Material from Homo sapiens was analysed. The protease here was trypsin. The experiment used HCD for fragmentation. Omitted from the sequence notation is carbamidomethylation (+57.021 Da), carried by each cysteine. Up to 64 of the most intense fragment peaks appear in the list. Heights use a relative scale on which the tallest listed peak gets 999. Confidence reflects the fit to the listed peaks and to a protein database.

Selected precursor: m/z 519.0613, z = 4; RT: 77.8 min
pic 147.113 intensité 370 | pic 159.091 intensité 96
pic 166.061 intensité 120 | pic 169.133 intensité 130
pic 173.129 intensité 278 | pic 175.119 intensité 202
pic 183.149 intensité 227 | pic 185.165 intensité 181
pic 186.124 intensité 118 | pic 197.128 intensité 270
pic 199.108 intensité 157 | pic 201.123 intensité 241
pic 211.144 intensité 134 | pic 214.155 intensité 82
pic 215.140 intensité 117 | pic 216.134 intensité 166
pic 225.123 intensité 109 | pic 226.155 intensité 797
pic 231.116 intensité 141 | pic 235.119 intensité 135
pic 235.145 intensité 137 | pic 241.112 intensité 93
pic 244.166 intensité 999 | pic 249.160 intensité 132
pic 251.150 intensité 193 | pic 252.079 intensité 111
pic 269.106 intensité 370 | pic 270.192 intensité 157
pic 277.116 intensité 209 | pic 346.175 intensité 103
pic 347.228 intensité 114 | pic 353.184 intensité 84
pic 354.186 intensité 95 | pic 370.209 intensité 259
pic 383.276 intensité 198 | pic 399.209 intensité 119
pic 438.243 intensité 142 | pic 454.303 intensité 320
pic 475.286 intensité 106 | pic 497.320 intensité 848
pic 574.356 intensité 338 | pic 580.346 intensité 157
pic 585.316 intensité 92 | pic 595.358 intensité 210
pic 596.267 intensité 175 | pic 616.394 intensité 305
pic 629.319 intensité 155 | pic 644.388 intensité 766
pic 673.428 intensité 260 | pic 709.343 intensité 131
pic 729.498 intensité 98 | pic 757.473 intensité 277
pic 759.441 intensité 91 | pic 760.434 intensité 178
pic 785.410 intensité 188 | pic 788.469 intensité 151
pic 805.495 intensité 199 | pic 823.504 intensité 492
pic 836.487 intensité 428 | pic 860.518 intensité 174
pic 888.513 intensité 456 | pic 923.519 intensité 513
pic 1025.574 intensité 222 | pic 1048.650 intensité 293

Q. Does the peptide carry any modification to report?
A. Modifications to report: none.

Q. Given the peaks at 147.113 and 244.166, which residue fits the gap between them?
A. Difference 97.053, in line with proline (P) (residue mass 97.053).

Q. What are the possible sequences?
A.
#1 RILNFLMHPKPSGKPLPK - 99%

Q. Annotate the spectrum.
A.
147.113	y(1)
244.166	y(2)
454.303	y(4)
823.504	y(8)
1048.650	y(10)
270.192	b(2)
383.276	b(3)
497.320	b(4)
249.160	b(4)(2+)
644.388	b(5)
757.473	b(6)
888.513	b(7)
1025.574	b(8)
226.155	y(2)-18
805.495	y(8)-18
616.394	a(5)
860.518	a(7)
370.209	int. KPSG
580.346	int. PSGKPL
595.358	int. PKPSGK

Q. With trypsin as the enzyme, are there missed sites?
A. The peptide has 1, after R1.

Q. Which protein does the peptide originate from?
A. Protein DEK (DEK, P35659), residues 178 to 195.